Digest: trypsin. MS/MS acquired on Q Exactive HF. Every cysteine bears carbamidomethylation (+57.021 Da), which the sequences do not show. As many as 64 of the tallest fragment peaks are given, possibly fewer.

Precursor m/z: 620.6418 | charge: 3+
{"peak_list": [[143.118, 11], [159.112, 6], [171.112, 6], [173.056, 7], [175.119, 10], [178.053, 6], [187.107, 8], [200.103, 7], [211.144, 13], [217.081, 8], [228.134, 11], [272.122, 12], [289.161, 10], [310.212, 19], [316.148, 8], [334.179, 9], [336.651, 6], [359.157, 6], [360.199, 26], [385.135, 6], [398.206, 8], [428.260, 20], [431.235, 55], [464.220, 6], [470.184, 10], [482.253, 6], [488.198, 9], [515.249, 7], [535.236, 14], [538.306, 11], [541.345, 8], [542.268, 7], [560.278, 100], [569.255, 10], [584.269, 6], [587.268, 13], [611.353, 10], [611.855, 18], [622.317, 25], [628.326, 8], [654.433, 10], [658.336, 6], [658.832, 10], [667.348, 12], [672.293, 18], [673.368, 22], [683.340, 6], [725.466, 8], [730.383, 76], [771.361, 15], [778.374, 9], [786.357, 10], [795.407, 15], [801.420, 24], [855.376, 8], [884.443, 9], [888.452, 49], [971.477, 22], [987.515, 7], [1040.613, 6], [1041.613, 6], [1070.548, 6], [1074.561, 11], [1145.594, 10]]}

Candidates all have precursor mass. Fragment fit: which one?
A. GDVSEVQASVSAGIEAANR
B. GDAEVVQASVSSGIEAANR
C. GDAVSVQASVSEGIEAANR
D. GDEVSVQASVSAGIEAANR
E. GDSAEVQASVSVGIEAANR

Option: A; peptide: GDVSEVQASVSAGIEAANR. Ion matches (b and y): 18 for A, 8 for B, 8 for C, 16 for D and 8 for E.

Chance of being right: 0.99
Assignments:
143.118 → int. GI-CO
159.112 → int. VS-CO
171.112 → int. GI
173.056 → b2
175.119 → y1
187.107 → int. VS
200.103 → int. QA
217.081 → int. SE
228.134 → int. VQ
272.122 → b3
289.161 → y2
316.148 → int. VSE
359.157 → b4
360.199 → y3
431.235 → y4
470.184 → b5-H2O
488.198 → b5
542.268 → y5-H2O
560.278 → y5
569.255 → b6-H2O
587.268 → b6
628.326 → y13-H2O(2+)
673.368 → y6
730.383 → y7
786.357 → b8
801.420 → y8
855.376 → b9-H2O
888.452 → y9
987.515 → y10
1074.561 → y11
1145.594 → y12